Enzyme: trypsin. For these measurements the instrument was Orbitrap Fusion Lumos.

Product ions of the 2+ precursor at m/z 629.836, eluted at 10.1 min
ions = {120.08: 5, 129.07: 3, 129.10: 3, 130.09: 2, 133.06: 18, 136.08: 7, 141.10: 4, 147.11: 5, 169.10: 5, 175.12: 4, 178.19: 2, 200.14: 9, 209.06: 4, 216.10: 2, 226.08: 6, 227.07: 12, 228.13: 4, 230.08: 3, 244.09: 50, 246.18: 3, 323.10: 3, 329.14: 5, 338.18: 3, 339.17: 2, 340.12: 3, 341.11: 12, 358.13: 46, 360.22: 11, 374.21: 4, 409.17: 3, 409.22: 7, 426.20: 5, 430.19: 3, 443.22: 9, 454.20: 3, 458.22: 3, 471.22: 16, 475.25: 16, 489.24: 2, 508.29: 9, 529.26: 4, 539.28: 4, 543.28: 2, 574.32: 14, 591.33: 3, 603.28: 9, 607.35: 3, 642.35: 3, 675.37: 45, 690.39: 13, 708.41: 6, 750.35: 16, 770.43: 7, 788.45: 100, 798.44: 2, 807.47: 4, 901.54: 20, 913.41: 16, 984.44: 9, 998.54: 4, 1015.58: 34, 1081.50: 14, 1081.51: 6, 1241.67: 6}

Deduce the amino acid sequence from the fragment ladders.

In neutral form, the 2+ precursor at m/z 629.836 has a mass of 1257.657 Da.

Beginning at water plus a proton (19.018), read the y ions from the C-terminus:
y1 147.11: +128.09 = K
y2 246.18: +99.07 = V
y3 360.22: +114.04 = N
y4 475.25: +115.03 = D
y5 574.32: +99.07 = V
y6 675.37: +101.05 = T
y7 788.45: +113.08 = L/I
y8 901.54: +113.09 = L/I
y9 1015.58: +114.04 = N
Step from the final y ion to the whole peptide (MH+): 243.08 = possibly D + Q, or E + N, or G + W

b series (read from the N-terminus; start 1.007, a proton):
b2 244.09: +243.08 = possibly D + Q, or E + N, or G + W
b3 358.13: +114.04 = N
b4 471.22: +113.09 = L/I

Combined: [243.08 Da]NLLTVDNVK. These steps give only the mass of each gap. L = Leu or Ile.

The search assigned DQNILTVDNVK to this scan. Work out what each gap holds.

243.08: DQ, 243.086 by calculation
Peptide mass: 1257.656 Da (calculated).

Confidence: firm
Peak labels:
* 129.10 = y1-H2O
* 130.09 = y1-NH3
* 147.11 = y1
* 200.14 = NI-CO internal
* 216.10 = a2
* 226.08 = b2-H2O
* 227.07 = b2-NH3
* 228.13 = NI internal
* 230.08 = DN internal
* 244.09 = b2
* 246.18 = y2
* 329.14 = VDN internal
* 338.18 = y6++
* 340.12 = b3-H2O
* 341.11 = b3-NH3
* 358.13 = b3
* 360.22 = y3
* 430.19 = TVDN internal
* 443.22 = a4
* 454.20 = b4-NH3
* 458.22 = y4-NH3
* 471.22 = b4
* 475.25 = y4
* 508.29 = y9++
* 574.32 = y5
* 675.37 = y6
* 788.45 = y7
* 901.54 = y8
* 998.54 = y9-NH3
* 1015.58 = y9